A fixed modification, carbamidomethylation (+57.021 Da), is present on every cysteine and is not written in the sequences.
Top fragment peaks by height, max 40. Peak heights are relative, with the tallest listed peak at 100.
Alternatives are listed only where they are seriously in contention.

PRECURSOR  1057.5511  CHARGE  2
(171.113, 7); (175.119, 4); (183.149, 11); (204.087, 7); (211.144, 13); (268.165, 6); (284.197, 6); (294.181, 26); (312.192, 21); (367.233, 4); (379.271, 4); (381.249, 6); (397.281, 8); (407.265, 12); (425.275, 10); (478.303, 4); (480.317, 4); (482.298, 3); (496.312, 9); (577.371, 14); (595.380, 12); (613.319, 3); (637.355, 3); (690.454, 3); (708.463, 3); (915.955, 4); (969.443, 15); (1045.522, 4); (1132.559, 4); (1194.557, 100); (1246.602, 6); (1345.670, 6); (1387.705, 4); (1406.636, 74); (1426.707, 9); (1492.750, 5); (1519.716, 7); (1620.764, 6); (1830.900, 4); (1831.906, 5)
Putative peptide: AVLPLTLPDPQPSTSCVYR
Confidence: 99%
Competing matches: none found
Species: Dicentrarchus labrax
Order not fixed by the main ion series: A1-V2, P8-D9, P10-Q11, P12-Y18
Fragment annotation: b2 = 171.113; y1 = 175.119; int(LP-CO) = 183.149; int(LP) = 211.144; b3 = 284.197; int(PLT-H2O) = 294.181; int(PLT) = 312.192; b4 = 381.249; int(LPLT) = 425.275; b6-H2O = 577.371; b6 = 595.380; int(PLTLPD) = 637.355; b7-H2O = 690.454; b7 = 708.463; y16++ = 915.955; y8 = 969.443; y10 = 1194.557; y12 = 1406.636; y13 = 1519.716; y14 = 1620.764; y16 = 1830.900; y16 M+1 = 1831.906
Probably mixed in: LSVCYFVNSGSEANDLALR, charge 2, m/z 1058.01; its peaks: y10 = 1045.522; y11 = 1132.559; y12 = 1246.602; y13 = 1345.670

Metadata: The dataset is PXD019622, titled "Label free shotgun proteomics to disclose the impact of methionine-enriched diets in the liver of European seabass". The sample was sourced from Dicentrarchus labrax. Recorded for this sample: material: liver; time: 85 days of feeding. The peptides come from proteins digested with trypsin. The data come from Q Exactive.